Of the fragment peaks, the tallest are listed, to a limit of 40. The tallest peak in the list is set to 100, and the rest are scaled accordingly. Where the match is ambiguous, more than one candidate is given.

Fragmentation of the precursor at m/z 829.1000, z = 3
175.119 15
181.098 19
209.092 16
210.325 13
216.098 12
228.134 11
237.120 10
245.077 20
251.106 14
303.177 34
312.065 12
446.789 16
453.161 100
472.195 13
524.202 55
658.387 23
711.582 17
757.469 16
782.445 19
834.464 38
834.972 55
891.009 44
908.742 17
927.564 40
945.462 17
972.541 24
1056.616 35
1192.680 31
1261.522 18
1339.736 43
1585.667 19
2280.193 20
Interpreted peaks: 175.12 = y(1) +R; 303.18 = y(2) +Q; 658.39 = y(5) +LLE; 927.56 = y(8) +VAV; 1192.68 = y(10) +HQ; 1339.74 = y(11) +F; 834.46 = y(14)(2+) +SQL; 891.01 = y(15)(2+) +L; 972.54 = y(16)(2+) +Y; 782.45 = y(13)-NH3(2+); 209.09 = b(2)-H2O; 453.16 = b(4)-H2O; 524.20 = b(5)-H2O; 216.10 = internal SQ; 228.13 = internal QV; 245.08 = internal ED; 834.97 = y(14)(2+) iso1
Peptide call: EPEDAYLSQLFHQVAVLLEQR [99%]
Modifications: none; Formula: C112H173N29O35; Calculated monoisotopic mass: 2484.2649 Da; Mass error: +5.3 ppm; Explained intensity: 69%; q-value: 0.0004

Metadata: The sample was digested using trypsin. Fragmented using HCD.